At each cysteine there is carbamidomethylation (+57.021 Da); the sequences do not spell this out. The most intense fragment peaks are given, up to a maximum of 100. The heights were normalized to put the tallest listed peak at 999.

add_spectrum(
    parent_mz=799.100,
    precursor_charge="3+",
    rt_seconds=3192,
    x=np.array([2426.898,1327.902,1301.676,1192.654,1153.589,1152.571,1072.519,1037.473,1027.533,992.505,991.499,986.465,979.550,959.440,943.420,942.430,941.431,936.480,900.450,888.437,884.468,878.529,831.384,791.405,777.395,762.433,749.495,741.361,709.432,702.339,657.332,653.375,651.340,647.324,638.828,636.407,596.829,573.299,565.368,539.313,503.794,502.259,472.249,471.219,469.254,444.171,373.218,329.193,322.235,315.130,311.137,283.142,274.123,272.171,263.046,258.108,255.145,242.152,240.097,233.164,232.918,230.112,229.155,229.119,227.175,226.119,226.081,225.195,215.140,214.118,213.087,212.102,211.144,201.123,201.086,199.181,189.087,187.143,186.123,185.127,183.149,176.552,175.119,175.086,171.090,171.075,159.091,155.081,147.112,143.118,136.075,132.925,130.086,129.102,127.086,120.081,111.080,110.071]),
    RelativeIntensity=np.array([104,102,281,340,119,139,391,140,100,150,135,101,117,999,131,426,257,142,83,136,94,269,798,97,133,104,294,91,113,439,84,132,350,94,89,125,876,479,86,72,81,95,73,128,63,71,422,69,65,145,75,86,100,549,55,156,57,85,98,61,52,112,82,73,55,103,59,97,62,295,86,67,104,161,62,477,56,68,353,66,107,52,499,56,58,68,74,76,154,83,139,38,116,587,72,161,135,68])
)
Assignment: KNVLKAIEQADLLQEEAETPR (high)
Formula: C103H175N29O36 | Calculated mass: 2394.2755 Da | Cleavages seen: 10 of 20 | Neutral mass: 2394.278 Da | Residues the ladder does not order: K1-V3, L4-L12
What each peak is:
* 175.119 = y(1)
* 185.127 = int. AI
* 186.123 = int. NV-CO
* 199.181 = int. LL-CO
* 201.086 = int. EA
* 201.123 = int. DL-CO
* 214.118 = int. NV
* 226.119 = b(2)-NH3
* 227.175 = int. LL
* 229.119 = int. DL
* 230.112 = int. EQ-CO
* 240.097 = int. EQ-H2O
* 255.145 = y(2)-NH3
* 258.108 = int. EQ
* 272.171 = y(2)
* 315.130 = int. QAD
* 373.218 = y(3)
* 444.171 = int. EQAD
* 471.219 = y(8)-H2O(2+)
* 502.259 = y(4)
* 573.299 = y(5)
* 596.829 = b(11)-H2O(2+)
* 636.407 = b(6)-H2O
* 653.375 = b(12)-H2O(2+)
* 702.339 = y(6)
* 741.361 = y(13)-H2O(2+)
* 749.495 = b(7)-H2O
* 831.384 = y(7)
* 878.529 = b(8)-H2O
* 941.431 = y(8)-H2O
* 959.440 = y(8)
* 1027.533 = y(18)(2+)
* 1072.519 = y(9)
* 1192.654 = b(11)-H2O

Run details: The material is from Homo sapiens. The proteins had been digested by trypsin. MS2 fragmentation method: HCD.